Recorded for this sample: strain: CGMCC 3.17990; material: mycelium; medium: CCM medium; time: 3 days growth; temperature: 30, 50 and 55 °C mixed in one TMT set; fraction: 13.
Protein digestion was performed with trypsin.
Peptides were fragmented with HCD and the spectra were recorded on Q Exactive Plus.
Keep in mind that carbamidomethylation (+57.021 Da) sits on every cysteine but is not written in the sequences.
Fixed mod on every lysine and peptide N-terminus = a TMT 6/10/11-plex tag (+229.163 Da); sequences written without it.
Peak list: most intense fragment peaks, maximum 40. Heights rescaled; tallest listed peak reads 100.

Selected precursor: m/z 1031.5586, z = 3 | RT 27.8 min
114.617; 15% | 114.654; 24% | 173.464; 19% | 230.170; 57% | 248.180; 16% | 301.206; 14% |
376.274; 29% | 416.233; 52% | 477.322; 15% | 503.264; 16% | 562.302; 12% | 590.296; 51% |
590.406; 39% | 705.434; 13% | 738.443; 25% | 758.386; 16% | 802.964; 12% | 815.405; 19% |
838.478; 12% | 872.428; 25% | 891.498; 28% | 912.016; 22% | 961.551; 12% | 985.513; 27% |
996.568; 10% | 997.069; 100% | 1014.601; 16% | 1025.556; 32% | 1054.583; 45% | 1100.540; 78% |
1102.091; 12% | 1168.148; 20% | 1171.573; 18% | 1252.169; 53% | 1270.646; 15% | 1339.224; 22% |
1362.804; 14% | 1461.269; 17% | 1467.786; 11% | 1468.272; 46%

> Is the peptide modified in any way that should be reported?
Yes. Mods: deamidation on N10.

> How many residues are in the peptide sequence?
It contains 24 residues.

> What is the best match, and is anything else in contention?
{"ADSSPAGGLN[Deamidated]AVFAEINKGEDITK": 0.99}

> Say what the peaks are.
376.274 y1
477.322 y2
590.406 y3
705.434 y4
891.498 y6
1362.804 y8
738.443 y9++
802.964 y10++
838.478 y11++
912.016 y12++
961.551 y13++
997.069 y14++
1054.583 y15++
1168.148 y18++
1339.224 y22++
301.206 b1
416.233 b2
503.264 b3
590.296 b4
758.386 b6
815.405 b7
872.428 b8
985.513 b9
1100.540 b10
1171.573 b11
1270.646 b12
562.302 a4
1025.556 p-H2O+++
230.170 intact tag

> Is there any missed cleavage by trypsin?
The peptide has 1, after K18.

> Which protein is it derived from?
Adenylyl cyclase-associated protein (CTHT_0034130, G0S645, Chaetomium thermophilum), residues 303 to 326.